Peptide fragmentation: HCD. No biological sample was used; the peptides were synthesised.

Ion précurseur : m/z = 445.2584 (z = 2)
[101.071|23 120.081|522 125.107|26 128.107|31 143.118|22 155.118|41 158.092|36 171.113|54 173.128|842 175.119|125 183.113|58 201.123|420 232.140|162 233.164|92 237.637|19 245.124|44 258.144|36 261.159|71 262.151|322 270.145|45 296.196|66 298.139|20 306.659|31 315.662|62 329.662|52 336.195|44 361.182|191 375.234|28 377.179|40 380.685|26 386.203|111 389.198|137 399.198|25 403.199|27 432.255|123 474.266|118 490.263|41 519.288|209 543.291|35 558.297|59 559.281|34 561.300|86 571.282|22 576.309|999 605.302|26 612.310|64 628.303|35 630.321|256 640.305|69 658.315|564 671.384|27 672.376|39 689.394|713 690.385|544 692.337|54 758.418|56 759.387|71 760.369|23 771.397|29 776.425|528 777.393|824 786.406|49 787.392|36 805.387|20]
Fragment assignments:
y1 +R: 175.119
y2 +S: 262.151
y3 +I: 375.234
y4 +G: 432.255
y5 +S: 519.288
y6 +G: 576.309
y7 +L: 689.394
y8 +S: 776.425
b2 +LS: 201.123
y1-17: 158.092
y2-17: 245.124
y6-18: 558.297
y6-17: 559.281
y7-18: 671.384
y7-18^2+: 336.195
y8-18: 758.418
b2-18: 183.113
b3-18: 296.196
a2: 173.128
internal-LG-28: 143.118
internal-LG: 171.113
internal-SLG: 258.144
Likeliest peptide: LSLGSGISR
Match confidence: secure
PTMs: none | Chemical formula: C37H68N12O13 | Calculated monoisotopic mass: 888.5029 Da | Intensity explained: 50% | Precursor neutral mass: 888.502 Da